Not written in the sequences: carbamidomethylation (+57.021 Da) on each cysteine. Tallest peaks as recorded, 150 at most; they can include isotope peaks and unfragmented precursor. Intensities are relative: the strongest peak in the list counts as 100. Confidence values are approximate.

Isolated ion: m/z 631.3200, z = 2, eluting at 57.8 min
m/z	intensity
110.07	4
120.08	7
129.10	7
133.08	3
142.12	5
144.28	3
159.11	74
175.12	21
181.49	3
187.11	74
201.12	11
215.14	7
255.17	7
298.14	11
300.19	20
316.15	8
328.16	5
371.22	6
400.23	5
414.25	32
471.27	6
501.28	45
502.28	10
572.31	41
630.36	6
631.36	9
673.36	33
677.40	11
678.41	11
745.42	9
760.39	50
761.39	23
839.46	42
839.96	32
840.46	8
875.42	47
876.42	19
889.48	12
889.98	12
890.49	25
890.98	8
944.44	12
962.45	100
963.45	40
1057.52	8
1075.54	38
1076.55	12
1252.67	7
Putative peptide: SVLSDSTASPAAR
P(correct): 99%
PTMs: none | Formula: C51H88N16O21 | Mass error: -4.4 ppm | Matched intensity: 74% | Protein match: Interferon-related developmental regulator 2 (IFRD2, Q12894) | Observed mass: 1260.625 Da | Order taken from the database: S1-V2, P10-A12
Fragment annotation:
175.12,y1
414.25,y4
501.28,y5
572.31,y6
673.36,y7
760.39,y8
875.42,y9
962.45,y10
1075.54,y11
187.11,b2
300.19,b3
944.44,y10-H2O
1057.52,y11-H2O
159.11,a2
201.12,LS internal
298.14,LSD-H2O internal
316.15,LSD internal
502.28,y5 M+1
761.39,y8 M+1
876.42,y9 M+1
963.45,y10 M+1
1076.55,y11 M+1

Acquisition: This one is from Homo sapiens. Dissociation method: HCD.